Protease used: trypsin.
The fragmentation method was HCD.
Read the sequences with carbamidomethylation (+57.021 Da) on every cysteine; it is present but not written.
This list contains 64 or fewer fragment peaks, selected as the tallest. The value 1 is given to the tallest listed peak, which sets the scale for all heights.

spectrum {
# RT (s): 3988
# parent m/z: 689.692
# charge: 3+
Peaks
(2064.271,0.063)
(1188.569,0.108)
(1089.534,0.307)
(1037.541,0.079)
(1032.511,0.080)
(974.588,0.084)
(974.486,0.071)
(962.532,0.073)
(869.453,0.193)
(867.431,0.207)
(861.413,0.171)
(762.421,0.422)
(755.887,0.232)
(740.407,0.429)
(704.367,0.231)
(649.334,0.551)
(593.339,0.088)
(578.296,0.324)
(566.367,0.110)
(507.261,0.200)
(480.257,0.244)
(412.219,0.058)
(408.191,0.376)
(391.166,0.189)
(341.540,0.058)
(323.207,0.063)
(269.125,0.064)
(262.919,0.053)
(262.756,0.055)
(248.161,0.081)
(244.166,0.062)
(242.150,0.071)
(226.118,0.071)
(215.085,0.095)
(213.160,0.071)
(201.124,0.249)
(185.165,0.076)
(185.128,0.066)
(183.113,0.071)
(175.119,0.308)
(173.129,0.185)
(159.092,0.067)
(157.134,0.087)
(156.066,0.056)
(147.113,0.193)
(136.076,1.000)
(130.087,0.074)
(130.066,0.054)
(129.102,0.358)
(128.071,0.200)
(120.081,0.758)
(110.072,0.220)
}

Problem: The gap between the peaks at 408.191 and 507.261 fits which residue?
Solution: The spacing of 99.070 matches valine (V), whose residue mass is 99.068.

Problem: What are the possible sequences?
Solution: YGPSLGASGAIMTVLAAVCTK
Confidence in the match: confident, 99%

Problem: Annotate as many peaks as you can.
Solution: 129.102 (y1-H2O) | 130.087 (y1-NH3) | 136.076 (immonium Y) | 147.113 (y1) | 242.150 (int(LGA)) | 248.161 (y2) | 391.166 (y3-NH3) | 408.191 (y3) | 507.261 (y4) | 578.296 (y5) | 649.334 (y6) | 762.421 (y7) | 861.413 (b10) | 962.532 (y9) | 974.486 (b11) | 1188.569 (b13-H2O)

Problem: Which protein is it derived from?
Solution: Presenilin-associated rhomboid-like protein, mitochondrial (PARL, Q9H300, Homo sapiens), residues 270 to 290.

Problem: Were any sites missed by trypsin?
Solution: The peptide contains none.

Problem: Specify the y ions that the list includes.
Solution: y1, y2, y3, y4, y5, y6, y7 and y9.

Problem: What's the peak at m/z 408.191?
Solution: It is y3 at m/z 408.191: the last 3 residues (CTK), charge 1+.